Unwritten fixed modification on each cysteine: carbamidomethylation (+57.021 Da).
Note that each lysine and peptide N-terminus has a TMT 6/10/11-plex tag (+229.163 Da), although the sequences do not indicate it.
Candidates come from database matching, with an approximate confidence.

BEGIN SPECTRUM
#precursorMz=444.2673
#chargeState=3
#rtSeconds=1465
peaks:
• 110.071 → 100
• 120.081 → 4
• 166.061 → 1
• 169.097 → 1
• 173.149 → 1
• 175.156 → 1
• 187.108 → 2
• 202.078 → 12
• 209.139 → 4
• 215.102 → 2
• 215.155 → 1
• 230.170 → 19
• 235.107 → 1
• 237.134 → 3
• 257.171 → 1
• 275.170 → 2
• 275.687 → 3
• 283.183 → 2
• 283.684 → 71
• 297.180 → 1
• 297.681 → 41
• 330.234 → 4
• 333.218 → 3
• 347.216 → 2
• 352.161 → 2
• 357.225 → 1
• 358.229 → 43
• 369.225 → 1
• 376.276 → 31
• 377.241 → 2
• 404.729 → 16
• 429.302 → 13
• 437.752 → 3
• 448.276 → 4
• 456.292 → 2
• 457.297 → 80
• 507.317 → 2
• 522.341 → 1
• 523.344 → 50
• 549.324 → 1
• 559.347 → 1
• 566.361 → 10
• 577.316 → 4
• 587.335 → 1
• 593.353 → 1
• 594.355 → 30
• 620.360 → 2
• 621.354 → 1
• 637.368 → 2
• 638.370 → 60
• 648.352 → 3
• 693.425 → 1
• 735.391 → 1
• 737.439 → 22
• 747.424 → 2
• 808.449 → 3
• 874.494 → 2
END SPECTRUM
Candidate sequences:
1. QVHVDFK (0.99)
Elemental formula: C56[13C]8H101N13[15N]2O15; Mass error: -0.7 ppm; Share of listed intensity explained: 80%; Neutral mass: 1329.780 Da; Order taken from the database: none
Peaks accounted for: 110.071 H immonium; 457.297 b2; 638.370 y3; 523.344 y2; 358.229 b1; 297.681 b3^2+; 376.276 y1; 594.355 b3; 737.439 y4; 230.170 whole tag; 404.729 b5^2+; 429.302 a2; 566.361 a3; 330.234 a1; 209.139 internal VH-CO; 120.081 F immonium; 437.752 y5^2+; 237.134 internal VH; 808.449 b5; 620.360 y3-H2O; 347.216 b4^2+; 187.108 internal VD-CO; 874.494 y5; 352.161 internal HVD; 215.102 internal VD; 369.225 y4^2+; 693.425 b4

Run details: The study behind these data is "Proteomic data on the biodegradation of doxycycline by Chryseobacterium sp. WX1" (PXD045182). The sample originates from Chryseobacterium sp. P567. Sample conditions: strain: WX1; material: cells; time: 24 h; medium: doxycycline degradation medium. Protein cleavage by trypsin. Fragmentation: HCD; instrument: Orbitrap Exploris 480.